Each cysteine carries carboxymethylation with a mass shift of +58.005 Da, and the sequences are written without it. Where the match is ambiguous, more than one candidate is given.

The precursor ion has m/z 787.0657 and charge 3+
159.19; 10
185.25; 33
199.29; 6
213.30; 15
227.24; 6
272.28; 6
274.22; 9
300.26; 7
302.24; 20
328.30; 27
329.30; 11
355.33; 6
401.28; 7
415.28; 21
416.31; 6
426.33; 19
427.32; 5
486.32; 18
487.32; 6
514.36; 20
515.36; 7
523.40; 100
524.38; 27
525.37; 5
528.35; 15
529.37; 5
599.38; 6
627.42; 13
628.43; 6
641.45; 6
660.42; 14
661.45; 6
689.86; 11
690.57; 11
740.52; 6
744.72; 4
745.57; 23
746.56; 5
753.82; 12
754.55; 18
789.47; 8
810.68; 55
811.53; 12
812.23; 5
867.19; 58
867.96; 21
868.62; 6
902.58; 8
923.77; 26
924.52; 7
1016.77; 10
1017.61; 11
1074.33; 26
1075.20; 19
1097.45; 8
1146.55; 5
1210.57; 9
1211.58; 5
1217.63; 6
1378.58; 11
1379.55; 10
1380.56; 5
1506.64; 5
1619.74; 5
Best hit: LVDWIILQCAEDIEHPPPGR
ID confidence: 99%
Modified residues: only the fixed ones | Chemical formula: C106H163N27O32S | Calculated mass: 2358.1678 Da | Precursor error: +3.2 ppm | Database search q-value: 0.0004 | Residues the ladder does not order: L1-V2, P18-R20
What each peak is:
329.30 → y3
426.33 → y4
523.40 → y5
660.42 → y6
789.47 → y7
902.58 → y8
1017.61 → y9
1146.55 → y10
1217.63 → y11
1378.58 → y12
689.86 → y12++
1506.64 → y13
753.82 → y13++
1619.74 → y14
810.68 → y14++
867.19 → y15++
923.77 → y16++
1016.77 → y17++
1074.33 → y18++
213.30 → b2
328.30 → b3
514.36 → b4
627.42 → b5
740.52 → b6
185.25 → a2
300.26 → a3
486.32 → a4
159.19 → Imm-W
427.32 → y4 isotope
515.36 → b4 isotope
524.38 → y5 isotope
628.43 → b5 isotope
661.45 → y6 isotope
1379.55 → y12 isotope

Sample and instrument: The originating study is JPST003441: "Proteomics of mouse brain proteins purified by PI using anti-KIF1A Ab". Sample from Mus musculus. Mouse brain lysate immunoprecipitated with anti-KIF1A antibody on Protein G beads, eluted, digested and analysed by LC-MS/MS on an Orbitrap Fusion Lumos. Sample details: material: brain; treatment: pull-down with anti-KIF1A antibody. The protease used was trypsin. The measurements used Orbitrap Fusion Lumos as the mass spectrometer and HCD for fragmentation. Fragments were measured at unit resolution, so match them within 0.5 m/z.